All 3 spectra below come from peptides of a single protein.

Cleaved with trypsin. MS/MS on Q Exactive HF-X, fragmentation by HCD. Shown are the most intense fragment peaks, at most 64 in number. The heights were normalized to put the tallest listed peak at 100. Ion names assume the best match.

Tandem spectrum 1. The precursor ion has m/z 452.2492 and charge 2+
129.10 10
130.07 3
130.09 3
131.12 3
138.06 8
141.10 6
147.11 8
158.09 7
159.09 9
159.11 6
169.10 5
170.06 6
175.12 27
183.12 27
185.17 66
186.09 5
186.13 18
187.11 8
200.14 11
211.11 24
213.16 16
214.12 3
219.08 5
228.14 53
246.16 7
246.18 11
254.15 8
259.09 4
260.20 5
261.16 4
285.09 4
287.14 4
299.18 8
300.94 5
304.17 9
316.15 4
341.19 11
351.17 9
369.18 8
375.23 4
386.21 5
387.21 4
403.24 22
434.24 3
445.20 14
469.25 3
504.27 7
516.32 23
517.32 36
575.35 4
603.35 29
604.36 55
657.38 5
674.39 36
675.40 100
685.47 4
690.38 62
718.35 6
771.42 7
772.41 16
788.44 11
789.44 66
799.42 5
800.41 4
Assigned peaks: y1 = 147.11; y2 = 260.20; y5 = 575.35; y6 = 690.38; y7 = 789.44; b2 = 214.12; y1-H2O = 129.10; y1-NH3 = 130.09; y7-NH3 = 772.41; a2 = 186.13; int(VSE) = 316.15
Peptide call: NVDVSELK (prob. 95%)
Likely interfering peptide: LNASLVER (2+), giving y1 = 175.12; b2 = 228.14; b3 = 299.18; y2 = 304.17; y3 = 403.24; y4 = 516.32; y5 = 603.35; y6 = 674.39; y7 = 788.44

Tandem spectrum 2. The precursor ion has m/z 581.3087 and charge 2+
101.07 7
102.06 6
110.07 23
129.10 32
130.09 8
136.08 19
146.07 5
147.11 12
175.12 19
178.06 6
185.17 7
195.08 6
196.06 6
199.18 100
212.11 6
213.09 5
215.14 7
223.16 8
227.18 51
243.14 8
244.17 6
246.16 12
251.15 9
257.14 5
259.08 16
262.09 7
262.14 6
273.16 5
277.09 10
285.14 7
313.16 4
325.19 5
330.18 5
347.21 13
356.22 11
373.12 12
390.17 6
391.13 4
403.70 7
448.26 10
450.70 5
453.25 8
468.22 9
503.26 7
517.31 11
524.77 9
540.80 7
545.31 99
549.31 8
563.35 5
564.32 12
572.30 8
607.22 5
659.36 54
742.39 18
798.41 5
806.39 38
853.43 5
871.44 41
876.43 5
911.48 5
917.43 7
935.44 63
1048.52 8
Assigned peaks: y1 = 175.12; y2 = 246.16; y3 = 347.21; y4 = 448.26; y5 = 545.31; y5 2+ = 273.16; y6 = 659.36; y6 2+ = 330.18; y7 = 806.39; y7 2+ = 403.70; y8 = 935.44; y8 2+ = 468.22; y9 = 1048.52; y9 2+ = 524.77; b2 = 227.18; b3 = 356.22; b4 = 503.26; y7-CH4SO = 742.39; y8-CH4SO = 871.44; y8-H2O = 917.43; a2 = 199.18; precursor-H2O 2+ = 572.30; int(NP) = 212.11; int(LE-CO) = 215.14; int(LE) = 243.14; int(EM(ox)-H2O) = 259.08; int(M(ox)N) = 262.09; int(EM(ox)) = 277.09; int(NPT) = 313.16; int(EM(ox)N-H2O) = 373.12; int(LEM(ox)) = 390.17; int(EM(ox)N) = 391.13; immonium E = 102.06
Peptide call: LLEM(ox)NPTTAR (prob. 99%)

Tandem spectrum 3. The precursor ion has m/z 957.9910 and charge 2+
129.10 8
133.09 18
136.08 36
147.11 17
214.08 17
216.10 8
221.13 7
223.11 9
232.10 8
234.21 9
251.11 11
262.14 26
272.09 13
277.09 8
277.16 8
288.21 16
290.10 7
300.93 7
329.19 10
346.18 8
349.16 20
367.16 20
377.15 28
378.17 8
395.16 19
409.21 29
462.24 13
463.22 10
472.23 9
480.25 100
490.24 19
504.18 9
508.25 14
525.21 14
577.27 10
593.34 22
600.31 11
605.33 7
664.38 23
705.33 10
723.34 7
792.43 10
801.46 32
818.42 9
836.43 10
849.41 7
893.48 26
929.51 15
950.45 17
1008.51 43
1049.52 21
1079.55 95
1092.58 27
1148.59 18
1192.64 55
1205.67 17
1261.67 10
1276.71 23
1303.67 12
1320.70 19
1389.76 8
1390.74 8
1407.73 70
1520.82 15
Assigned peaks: y1 = 147.11; y2 = 262.14; y3 = 409.21; y4 = 480.25; y5 = 593.34; y6 = 664.38; y7 = 792.43; y8 = 893.48; y9 = 1008.51; y10 = 1079.55; y11 = 1192.64; y12 = 1320.70; y13 = 1407.73; y14 = 1520.82; b3 = 232.10; b4 = 395.16; b5 = 508.25; b7 = 723.34; b8 = 836.43; y1-H2O = 129.10; y4-H2O = 462.24; y4-NH3 = 463.22; y12-NH3 = 1303.67; b3-H2O = 214.08; b4-H2O = 377.15; b5-H2O = 490.24; b6-H2O = 577.27; b7-H2O = 705.33; b8-H2O = 818.42; a4 = 367.16; int(SQ) = 216.10; int(SY-CO) = 223.11; int(SY) = 251.11; int(YL) = 277.16; int(LSQ) = 329.19; immonium Y = 136.08
Peptide call: GSSYLSQLADTQAIAFDK (prob. 99%)

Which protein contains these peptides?
Cadmium-translocating P-type ATPase (cadA, A0ABS7V426, Leuconostoc gelidum).

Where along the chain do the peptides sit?
LLEMNPTTAR (136-145), NVDVSELK (155-162), GSSYLSQLADTQAIAFDK (326-343).

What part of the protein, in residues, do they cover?
Together they cover 36 out of 645 residues (6%).